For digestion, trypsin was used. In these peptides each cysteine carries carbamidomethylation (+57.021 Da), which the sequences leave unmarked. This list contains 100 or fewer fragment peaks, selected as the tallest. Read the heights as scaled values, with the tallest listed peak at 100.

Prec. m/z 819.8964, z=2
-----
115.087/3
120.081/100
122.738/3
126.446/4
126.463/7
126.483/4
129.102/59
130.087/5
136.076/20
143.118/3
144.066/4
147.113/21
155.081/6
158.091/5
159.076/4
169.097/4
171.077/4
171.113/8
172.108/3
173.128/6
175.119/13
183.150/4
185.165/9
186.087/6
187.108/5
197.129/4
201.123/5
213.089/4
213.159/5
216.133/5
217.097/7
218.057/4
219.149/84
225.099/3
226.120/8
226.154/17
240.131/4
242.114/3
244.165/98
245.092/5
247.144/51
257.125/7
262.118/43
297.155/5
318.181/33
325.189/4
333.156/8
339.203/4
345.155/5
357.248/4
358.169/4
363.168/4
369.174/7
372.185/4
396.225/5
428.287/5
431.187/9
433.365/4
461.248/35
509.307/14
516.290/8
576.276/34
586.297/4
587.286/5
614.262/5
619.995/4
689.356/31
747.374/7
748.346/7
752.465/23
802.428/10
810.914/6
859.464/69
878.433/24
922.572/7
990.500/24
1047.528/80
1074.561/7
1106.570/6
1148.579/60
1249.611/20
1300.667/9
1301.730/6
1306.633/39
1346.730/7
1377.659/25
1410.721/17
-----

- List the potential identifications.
  1. FNAGTTGMGLIDASQR (very high, 99%)

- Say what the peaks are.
  imm(F) 120.081; internal-GL-CO 143.118; y1-NH3 158.091; internal-GT 159.076; internal-GL 171.113; y1 175.119; internal-NA 186.087; b2-NH3 245.092; b2 262.118; b3 333.156; y4 461.248; y5 576.276; y6 689.356; y7 802.428; y8 859.464; y9 990.500; y10 1047.528; y11 1148.579; b13 1249.611; y13 1306.633; y14 1377.659